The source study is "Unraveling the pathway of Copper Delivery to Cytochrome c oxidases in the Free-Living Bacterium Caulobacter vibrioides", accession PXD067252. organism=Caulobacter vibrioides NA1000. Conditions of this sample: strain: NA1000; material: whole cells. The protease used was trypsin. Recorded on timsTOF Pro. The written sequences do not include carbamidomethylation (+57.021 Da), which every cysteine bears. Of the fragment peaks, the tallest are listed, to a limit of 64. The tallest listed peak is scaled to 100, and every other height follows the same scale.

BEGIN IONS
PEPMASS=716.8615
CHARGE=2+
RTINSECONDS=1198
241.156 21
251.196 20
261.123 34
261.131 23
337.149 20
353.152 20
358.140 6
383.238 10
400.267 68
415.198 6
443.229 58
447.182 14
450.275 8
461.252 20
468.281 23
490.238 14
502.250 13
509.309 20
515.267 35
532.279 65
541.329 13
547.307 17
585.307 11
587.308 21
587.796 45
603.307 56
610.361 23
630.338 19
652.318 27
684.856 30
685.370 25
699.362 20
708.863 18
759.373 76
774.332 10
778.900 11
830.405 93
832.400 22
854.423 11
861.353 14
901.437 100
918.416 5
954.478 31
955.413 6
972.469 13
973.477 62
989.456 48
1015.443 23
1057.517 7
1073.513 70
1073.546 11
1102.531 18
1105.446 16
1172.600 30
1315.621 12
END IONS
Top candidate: IM[Oxidation]VTAAAEDDPKR
Chance of being right: 99%
Modifications: oxidation on M2; Chemical formula: C59H101N17O22S; Share of listed intensity explained: 55%; Precursor neutral mass: 1431.708 Da
Assignments:
400.267: y3
759.373: y6
830.405: y7
901.437: y8
972.469: y9
1073.513: y10
1172.600: y11
261.123: b2
461.252: b4
532.279: b5
603.307: b6
918.416: b9
383.238: y3-NH3
954.478: y9-H2O
443.229: b4-H2O
468.281: b5-CH4SO
585.307: b6-H2O
854.423: b9-CH4SO
1015.443: b10-H2O
684.856: precursor-CH4SO(2+)